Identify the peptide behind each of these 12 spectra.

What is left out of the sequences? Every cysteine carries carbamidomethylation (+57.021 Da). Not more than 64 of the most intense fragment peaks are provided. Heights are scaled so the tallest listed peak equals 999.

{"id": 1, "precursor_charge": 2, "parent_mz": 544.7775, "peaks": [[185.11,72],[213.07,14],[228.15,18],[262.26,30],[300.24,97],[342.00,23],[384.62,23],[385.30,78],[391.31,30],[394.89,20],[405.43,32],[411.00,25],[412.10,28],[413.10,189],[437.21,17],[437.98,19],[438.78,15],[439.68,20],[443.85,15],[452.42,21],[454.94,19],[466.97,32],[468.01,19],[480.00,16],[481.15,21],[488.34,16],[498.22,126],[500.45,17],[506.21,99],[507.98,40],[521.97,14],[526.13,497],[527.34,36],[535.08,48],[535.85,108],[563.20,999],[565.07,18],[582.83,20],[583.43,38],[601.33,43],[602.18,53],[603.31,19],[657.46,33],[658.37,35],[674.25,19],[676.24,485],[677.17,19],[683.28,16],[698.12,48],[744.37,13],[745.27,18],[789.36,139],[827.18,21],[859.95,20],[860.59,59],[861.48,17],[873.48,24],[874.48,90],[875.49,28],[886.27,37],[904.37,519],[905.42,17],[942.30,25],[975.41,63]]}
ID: LADLIGDEDK (confidence 0.95)
Fragment assignments: 185.11 is b2 | 300.24 is b3 | 385.30 is a4 | 413.10 is b4 | 498.22 is a5 | 506.21 is y4 | 526.13 is b5 | 535.85 is p-H2O(2+) | 563.20 is y5 | 583.43 is b6 | 676.24 is y6 | 677.17 is y6 isotope | 789.36 is y7 | 904.37 is y8 | 905.42 is y8 isotope | 942.30 is b9 | 975.41 is y9

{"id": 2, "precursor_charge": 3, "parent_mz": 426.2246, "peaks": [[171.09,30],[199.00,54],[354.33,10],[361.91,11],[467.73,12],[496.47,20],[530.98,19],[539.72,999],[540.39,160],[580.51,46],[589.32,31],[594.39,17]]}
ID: VVSGPDENGFKK (confidence 0.90)
Fragment assignments: 171.09 is a2 | 199.00 is b2 | 496.47 is y9(2+) | 539.72 is y10(2+) | 580.51 is y11-H2O(2+) | 589.32 is y11(2+)

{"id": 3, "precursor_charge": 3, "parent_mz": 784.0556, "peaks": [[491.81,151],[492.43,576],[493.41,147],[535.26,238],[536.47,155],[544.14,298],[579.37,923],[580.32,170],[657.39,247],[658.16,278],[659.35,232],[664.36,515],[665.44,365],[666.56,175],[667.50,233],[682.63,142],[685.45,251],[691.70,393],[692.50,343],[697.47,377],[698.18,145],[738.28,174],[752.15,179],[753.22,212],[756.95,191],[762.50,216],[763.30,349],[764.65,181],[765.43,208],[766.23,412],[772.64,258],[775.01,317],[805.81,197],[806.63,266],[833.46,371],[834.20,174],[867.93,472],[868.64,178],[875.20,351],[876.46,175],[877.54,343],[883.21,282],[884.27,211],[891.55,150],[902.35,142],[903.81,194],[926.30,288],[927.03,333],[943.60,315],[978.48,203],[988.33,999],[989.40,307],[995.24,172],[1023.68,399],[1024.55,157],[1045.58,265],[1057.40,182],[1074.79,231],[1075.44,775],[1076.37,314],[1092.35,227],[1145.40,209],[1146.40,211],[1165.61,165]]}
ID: FITHSVPFSEINTAFDLM[+15.9949]HK (confidence 0.98)
Fragment assignments: 544.14 is y4 | 685.45 is b6 | 697.47 is y18(3+) | 833.46 is y14(2+) | 877.54 is y7 | 883.21 is y15(2+) | 978.48 is y8 | 995.24 is y17(2+) | 1045.58 is y18(2+) | 1092.35 is y9

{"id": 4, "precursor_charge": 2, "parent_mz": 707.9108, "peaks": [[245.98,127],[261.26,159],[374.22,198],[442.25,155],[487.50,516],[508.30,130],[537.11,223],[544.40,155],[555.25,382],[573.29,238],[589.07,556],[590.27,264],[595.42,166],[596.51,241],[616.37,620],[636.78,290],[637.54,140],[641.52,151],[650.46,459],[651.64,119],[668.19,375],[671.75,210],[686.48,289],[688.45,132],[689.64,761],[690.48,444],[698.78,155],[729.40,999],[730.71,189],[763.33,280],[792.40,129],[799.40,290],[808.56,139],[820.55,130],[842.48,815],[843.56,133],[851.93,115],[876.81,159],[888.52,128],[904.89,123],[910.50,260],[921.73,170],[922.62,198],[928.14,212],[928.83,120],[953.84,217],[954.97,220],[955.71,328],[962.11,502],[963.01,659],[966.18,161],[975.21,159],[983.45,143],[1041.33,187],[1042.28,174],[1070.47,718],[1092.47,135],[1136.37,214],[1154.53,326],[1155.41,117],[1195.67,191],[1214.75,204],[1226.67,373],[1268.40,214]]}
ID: STGVDIIIEIINK (confidence 0.99)
Fragment assignments: 245.98 is b3 | 261.26 is y2 | 374.22 is y3 | 442.25 is b5-H2O | 555.25 is b6-H2O | 573.29 is b6 | 616.37 is y5 | 698.78 is p-H2O(2+) | 729.40 is y6 | 799.40 is b8 | 842.48 is y7 | 843.56 is y7 isotope | 910.50 is b9-H2O | 955.71 is y8 | 1070.47 is y9 | 1154.53 is b11 | 1155.41 is b11 isotope | 1226.67 is y11

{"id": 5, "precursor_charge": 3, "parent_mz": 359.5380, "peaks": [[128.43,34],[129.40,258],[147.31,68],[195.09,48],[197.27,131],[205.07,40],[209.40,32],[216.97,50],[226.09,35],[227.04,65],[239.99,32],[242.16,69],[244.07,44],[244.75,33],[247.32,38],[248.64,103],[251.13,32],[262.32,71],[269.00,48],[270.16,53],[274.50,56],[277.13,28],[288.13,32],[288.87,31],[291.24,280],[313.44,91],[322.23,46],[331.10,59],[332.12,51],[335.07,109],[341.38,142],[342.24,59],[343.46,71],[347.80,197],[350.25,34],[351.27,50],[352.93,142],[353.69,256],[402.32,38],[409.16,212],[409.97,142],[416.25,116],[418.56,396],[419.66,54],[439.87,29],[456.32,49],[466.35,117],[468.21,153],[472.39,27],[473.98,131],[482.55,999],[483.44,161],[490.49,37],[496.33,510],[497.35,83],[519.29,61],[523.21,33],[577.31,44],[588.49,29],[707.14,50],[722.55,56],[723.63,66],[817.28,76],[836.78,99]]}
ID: IKIPESFDK (confidence 0.99)
Fragment assignments: 147.31 is y1 | 242.16 is b2 | 248.64 is y4(2+) | 262.32 is y2 | 291.24 is b5(2+) | 313.44 is y5(2+) | 335.07 is b6(2+) | 352.93 is y6-H2O(2+) | 353.69 is p-H2O(3+) | 409.16 is y3 | 418.56 is y7(2+) | 482.55 is y8(2+) | 496.33 is y4 | 497.35 is y4 isotope | 722.55 is y6

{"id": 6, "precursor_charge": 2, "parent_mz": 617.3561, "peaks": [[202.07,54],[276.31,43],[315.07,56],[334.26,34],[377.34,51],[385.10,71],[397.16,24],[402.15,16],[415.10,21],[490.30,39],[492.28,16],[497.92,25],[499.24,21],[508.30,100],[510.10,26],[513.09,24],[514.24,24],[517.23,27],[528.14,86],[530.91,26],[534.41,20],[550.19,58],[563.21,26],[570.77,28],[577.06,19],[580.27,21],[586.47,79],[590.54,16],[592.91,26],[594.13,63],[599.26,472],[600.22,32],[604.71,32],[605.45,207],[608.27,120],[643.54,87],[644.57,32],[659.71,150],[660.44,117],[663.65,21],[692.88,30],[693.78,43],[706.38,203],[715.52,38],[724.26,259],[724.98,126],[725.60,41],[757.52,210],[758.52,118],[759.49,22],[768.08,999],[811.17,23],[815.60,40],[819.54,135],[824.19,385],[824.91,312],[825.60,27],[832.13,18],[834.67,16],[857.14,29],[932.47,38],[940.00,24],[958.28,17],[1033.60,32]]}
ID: VTTLLTDITTR (confidence 0.99)
Fragment assignments: 276.31 is y2 | 377.34 is y3 | 490.30 is y4 | 508.30 is y9-H2O(2+) | 605.45 is y5 | 608.27 is p-H2O(2+) | 706.38 is y6 | 819.54 is y7 | 1033.60 is y9

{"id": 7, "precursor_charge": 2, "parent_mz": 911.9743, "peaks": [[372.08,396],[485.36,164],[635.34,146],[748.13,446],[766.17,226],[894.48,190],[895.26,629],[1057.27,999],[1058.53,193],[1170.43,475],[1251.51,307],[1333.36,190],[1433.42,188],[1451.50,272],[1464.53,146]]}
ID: TEGAMYLFPQLSLPQK (confidence 0.90)
Fragment assignments: 372.08 is y3 | 485.36 is y4 | 748.13 is b7-H2O | 766.17 is b7 | 895.26 is b8-H2O | 1057.27 is y9 | 1170.43 is y10 | 1251.51 is b11 | 1333.36 is y11 | 1433.42 is b13-H2O | 1451.50 is b13 | 1464.53 is y12

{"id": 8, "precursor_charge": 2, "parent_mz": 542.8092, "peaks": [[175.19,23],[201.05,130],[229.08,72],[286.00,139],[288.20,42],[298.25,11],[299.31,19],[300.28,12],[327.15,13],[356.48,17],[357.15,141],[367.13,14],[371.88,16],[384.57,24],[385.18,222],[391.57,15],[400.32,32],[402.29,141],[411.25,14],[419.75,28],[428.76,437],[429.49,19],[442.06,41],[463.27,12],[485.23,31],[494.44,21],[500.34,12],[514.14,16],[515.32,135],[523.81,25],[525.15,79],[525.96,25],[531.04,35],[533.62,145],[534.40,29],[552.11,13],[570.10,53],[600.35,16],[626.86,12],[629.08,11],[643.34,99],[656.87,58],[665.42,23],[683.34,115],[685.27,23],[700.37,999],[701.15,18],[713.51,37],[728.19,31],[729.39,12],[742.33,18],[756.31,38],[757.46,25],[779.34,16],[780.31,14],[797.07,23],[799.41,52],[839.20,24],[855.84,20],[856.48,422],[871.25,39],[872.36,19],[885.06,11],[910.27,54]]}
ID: DIGVGQLNIR (confidence 0.99)
Fragment assignments: 175.19 is y1 | 201.05 is a2 | 229.08 is b2 | 286.00 is b3 | 288.20 is y2 | 357.15 is a4 | 385.18 is b4 | 400.32 is y7(2+) | 402.29 is y3 | 428.76 is y8(2+) | 442.06 is b5 | 485.23 is y9(2+) | 515.32 is y4 | 533.62 is p-H2O(2+) | 643.34 is y5 | 665.42 is b7-H2O | 683.34 is b7 | 700.37 is y6 | 799.41 is y7 | 856.48 is y8

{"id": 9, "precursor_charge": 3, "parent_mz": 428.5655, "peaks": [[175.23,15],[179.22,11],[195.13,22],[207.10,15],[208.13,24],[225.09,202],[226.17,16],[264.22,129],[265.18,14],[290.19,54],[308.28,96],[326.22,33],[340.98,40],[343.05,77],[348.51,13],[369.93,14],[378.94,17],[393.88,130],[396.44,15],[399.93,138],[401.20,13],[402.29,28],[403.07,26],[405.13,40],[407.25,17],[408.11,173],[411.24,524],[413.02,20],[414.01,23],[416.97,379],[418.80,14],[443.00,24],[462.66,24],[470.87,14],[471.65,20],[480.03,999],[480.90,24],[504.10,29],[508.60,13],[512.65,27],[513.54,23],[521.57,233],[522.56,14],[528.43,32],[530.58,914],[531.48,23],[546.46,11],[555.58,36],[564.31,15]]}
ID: SHTHHRKGPAR (confidence 0.99)
Fragment assignments: 225.09 is b2 | 308.28 is b3-H2O | 393.88 is y10-H2O(3+) or y10-NH3(3+) | 399.93 is y10(3+) or y4 | 411.24 is y7(2+) | 480.03 is y8(2+) | 521.57 is y9-H2O(2+) | 528.43 is y5 | 530.58 is y9(2+)

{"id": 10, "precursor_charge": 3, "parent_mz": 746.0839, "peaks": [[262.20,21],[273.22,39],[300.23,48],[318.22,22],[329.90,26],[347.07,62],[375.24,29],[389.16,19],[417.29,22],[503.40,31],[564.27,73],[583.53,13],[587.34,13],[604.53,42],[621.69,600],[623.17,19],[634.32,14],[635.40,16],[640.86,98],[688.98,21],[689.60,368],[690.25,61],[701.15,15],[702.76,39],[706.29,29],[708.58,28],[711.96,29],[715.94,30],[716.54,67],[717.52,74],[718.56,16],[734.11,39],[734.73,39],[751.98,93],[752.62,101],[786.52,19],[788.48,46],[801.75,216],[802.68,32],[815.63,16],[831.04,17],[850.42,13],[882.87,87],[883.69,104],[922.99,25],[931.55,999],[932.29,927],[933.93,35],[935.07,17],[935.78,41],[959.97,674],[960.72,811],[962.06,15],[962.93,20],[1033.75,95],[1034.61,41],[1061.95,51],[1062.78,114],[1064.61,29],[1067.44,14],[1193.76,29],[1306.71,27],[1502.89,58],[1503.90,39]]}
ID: LGFGPYVPVLEEFAITSLKR (confidence 0.99)
Fragment assignments: 300.23 is b3-H2O | 318.22 is b3 | 375.24 is b4 | 503.40 is y4 | 604.53 is y5 | 621.69 is y16(3+) | 635.40 is b6 | 640.86 is y17(3+) | 689.60 is y18(3+) | 708.58 is y19(3+) | 715.94 is b13-H2O(2+) | 717.52 is y6 | 718.56 is y6 isotope | 751.98 is y13(2+) | 788.48 is y7 | 801.75 is y14(2+) | 882.87 is y15(2+) | 931.55 is y16(2+) | 935.78 is y8 | 959.97 is y17(2+) | 1033.75 is y18(2+) | 1064.61 is y9 | 1193.76 is y10 | 1306.71 is y11 | 1502.89 is y13 | 1503.90 is y13 isotope

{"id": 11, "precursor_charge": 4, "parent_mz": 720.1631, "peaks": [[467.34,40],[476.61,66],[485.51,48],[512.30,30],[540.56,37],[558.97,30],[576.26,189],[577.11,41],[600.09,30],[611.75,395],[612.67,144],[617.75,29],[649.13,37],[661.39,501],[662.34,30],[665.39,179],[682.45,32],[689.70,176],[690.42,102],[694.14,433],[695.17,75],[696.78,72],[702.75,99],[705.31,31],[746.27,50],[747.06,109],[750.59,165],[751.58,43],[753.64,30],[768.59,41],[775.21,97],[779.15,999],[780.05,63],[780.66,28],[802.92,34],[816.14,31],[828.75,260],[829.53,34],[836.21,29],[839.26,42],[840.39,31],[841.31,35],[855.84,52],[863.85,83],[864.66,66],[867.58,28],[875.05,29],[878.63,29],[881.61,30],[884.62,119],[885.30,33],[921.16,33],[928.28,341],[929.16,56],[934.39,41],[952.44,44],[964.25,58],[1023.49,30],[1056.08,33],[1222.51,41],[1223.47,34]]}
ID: LIGAGAATIALAGAAVGIGNVFSSLIHSVAR (confidence 0.99)
Fragment assignments: 576.26 is b14(2+) or y17(3+) | 611.75 is b15(2+) | 661.39 is b16(2+) | 665.39 is y6-NH3 or y12(2+) | 682.45 is y6 | 689.70 is b17(2+) | 694.14 is y13(2+) | 750.59 is y14(2+) or b9-H2O | 768.59 is b9 | 775.21 is b19(2+) | 779.15 is y15(2+) | 828.75 is y16(2+) | 863.85 is y17(2+) | 884.62 is y29(3+) | 928.28 is y19(2+) | 1023.49 is b12

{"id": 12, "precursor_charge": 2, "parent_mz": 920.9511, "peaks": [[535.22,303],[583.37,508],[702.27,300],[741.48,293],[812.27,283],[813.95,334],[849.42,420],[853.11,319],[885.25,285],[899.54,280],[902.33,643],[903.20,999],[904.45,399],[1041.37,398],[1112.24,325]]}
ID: FFFSSLAAASASASSPHR (confidence 0.90)
Fragment assignments: 583.37 is y5 | 741.48 is y7 | 812.27 is y8 | 899.54 is y9 | 1041.37 is y11 | 1112.24 is y12

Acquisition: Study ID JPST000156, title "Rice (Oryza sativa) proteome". The biological source of the sample is Oryza sativa. Digest: trypsin. Data were collected on LTQ Orbitrap. MS2 resolution: low (0.5 m/z tolerance).